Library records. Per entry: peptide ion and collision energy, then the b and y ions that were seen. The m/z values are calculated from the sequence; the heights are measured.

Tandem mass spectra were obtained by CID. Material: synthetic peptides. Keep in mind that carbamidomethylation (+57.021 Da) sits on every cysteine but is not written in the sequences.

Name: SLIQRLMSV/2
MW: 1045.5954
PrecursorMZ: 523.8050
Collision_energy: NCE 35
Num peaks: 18
201.123 12 b2
205.118 47 y2
314.207 9 b3
336.159 14 y3
356.229 2 b6++
421.749 7 b7++
423.747 51 y7++
442.266 5 b4
449.243 8 y4
465.265 46 b8++
480.289 3 y8++
598.367 10 b5
605.344 13 y5
711.451 26 b6
733.403 29 y6
842.492 100 b7
846.487 24 y7
929.524 8 b8

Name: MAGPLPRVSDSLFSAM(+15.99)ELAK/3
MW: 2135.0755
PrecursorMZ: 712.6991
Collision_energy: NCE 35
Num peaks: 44
218.150 3 y2
260.106 3 b3
331.234 2 y3
339.678 2 y6++
383.194 4 y7++
411.736 2 b8++
455.252 1 b9++
456.728 40 y8++
460.277 8 y4
470.243 5 b5
512.766 8 b10++
513.270 1 y9++
556.282 16 b11++
556.786 6 y10++
567.296 2 b6
607.312 18 y5
612.824 76 b12++
614.300 3 y11++
657.816 2 y12++
678.349 36 y6
686.358 81 b13++
723.397 1 b7
729.874 18 b14++
765.381 99 y7
785.401 2 y14++
822.465 5 b8
833.927 24 y15++
838.910 9 b16++
890.469 3 y16++
903.432 10 b17++
909.497 3 b9
912.450 100 y8
938.995 35 y17++
959.974 47 b18++
967.506 99 y18++
995.492 39 b19++
1003.025 32 y19++
1024.524 5 b10
1025.534 5 y9
1111.556 7 b11
1112.566 6 y10
1224.641 24 b12
1227.593 1 y11
1371.709 1 b13

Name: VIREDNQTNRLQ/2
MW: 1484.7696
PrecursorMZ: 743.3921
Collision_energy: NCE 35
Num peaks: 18
260.160 2 y2
369.261 5 b3
416.262 2 y3
498.303 5 b4
530.305 5 y4
613.330 100 b5
631.352 5 y5
637.316 2 y10++
670.357 19 b11++
693.858 3 y11++
727.373 5 b6
759.411 2 y6
855.432 6 b7
873.454 57 y7
956.480 4 b8
988.481 6 y8
1070.522 3 b9
1117.523 7 y9

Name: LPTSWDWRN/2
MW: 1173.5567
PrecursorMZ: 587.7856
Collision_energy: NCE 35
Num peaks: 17
211.144 5 b2
289.162 2 y2
312.192 5 b3
388.677 4 y5++
399.224 5 b4
432.193 2 y6++
475.241 78 y3
482.717 4 y7++
521.759 26 b8++
531.244 100 y8++
590.268 1 y4
700.330 44 b6
776.347 30 y5
863.379 22 y6
964.427 26 y7
1042.510 3 b8
1061.480 4 y8

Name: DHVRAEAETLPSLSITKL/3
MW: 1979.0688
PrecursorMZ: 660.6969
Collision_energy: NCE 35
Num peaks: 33
253.093 3 b2
260.197 4 y2
354.675 1 b6++
361.245 3 y3
390.193 1 b7++
429.768 25 y8++
454.715 7 b8++
474.329 3 y4
486.310 4 y9++
505.239 33 b9++
536.834 3 y10++
561.361 36 y5
601.356 3 y11++
610.307 7 b11++
636.874 3 y12++
674.445 3 y6
701.395 7 y13++
708.342 3 b6
710.365 4 b13++
753.881 5 b14++
761.477 7 y7
779.379 3 b7
810.423 5 b15++
814.965 5 y15++
858.529 100 y8
860.947 31 b16++
864.499 7 y16++
908.422 5 b8
924.994 15 b17++
971.614 4 y9
1009.470 8 b9
1072.661 3 y10
1122.554 19 b10

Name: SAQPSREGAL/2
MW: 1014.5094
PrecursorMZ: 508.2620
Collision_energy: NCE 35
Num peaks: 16
159.076 3 b2
260.160 1 y3
287.135 14 b3
365.198 2 y7++
389.203 3 y4
429.227 37 y8++
442.715 27 b9++
464.746 2 y9++
471.220 2 b5
627.321 3 b6
632.336 1 y6
729.389 100 y7
756.363 3 b7
813.385 1 b8
857.448 2 y8
884.422 4 b9

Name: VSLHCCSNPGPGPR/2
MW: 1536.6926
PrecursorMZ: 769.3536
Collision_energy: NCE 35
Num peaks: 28
272.172 2 y2
329.193 1 y3
391.201 2 y8++
422.676 2 b7++
426.246 9 y4
437.251 12 b4
483.267 7 y5
528.224 2 b9++
551.232 6 y10++
580.320 68 y6
597.281 12 b5
605.261 3 b11++
619.761 100 y11++
676.303 36 y12++
682.298 2 b13++
694.363 15 y7
719.819 22 y13++
757.312 5 b6
781.395 21 y8
844.344 6 b7
941.426 47 y9
958.387 36 b8
1055.440 3 b9
1101.456 78 y10
1112.461 9 b10
1238.515 9 y11
1266.535 3 b12
1363.588 1 b13

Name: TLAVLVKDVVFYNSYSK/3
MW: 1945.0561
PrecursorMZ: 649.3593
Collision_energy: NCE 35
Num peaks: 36
215.139 4 b2
234.145 2 y2
286.176 4 b3
381.177 3 y6++
385.245 4 b4
397.208 4 y3
420.763 2 b8++
454.711 36 y7++
470.297 11 b9++
484.240 7 y4
498.329 4 b5
504.245 9 y8++
519.832 29 b10++
553.779 2 y9++
593.366 13 b11++
597.397 10 b6
598.283 20 y5
611.293 1 y10++
675.340 9 y11++
724.875 9 y12++
725.492 8 b7
731.919 4 b13++
761.346 37 y6
775.435 6 b14++
781.417 28 y13++
830.951 11 y14++
840.519 7 b8
856.967 2 b15++
866.469 100 y15++
900.483 10 b16++
908.415 58 y7
923.011 2 y16++
939.587 27 b9
1007.483 7 y8
1038.656 26 b10
1185.724 4 b11

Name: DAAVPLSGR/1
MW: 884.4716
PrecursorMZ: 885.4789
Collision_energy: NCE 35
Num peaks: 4
529.309 7 y5
628.378 2 y6
699.415 3 y7
770.452 100 y8

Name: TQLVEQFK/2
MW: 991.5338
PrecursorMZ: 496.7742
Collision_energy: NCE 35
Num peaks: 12
230.114 39 b2
294.181 2 y2
343.198 17 b3
422.240 3 y3
442.266 8 b4
446.250 3 y7++
551.282 18 y4
571.309 2 b5
650.351 35 y5
699.367 2 b6
763.435 100 y6
846.436 4 b7

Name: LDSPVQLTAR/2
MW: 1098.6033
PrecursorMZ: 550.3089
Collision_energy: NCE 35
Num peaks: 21
175.119 5 y1
229.118 20 b2
246.156 13 y2
316.150 16 b3
344.211 2 y6++
347.204 27 y3
392.737 37 y7++
413.203 2 b4
436.253 100 y8++
460.288 31 y4
493.767 8 y9++
512.271 8 b5
588.346 43 y5
640.330 8 b6
687.415 13 y6
753.414 10 b7
784.468 50 y7
854.462 9 b8
871.500 50 y8
925.499 3 b9
986.527 6 y9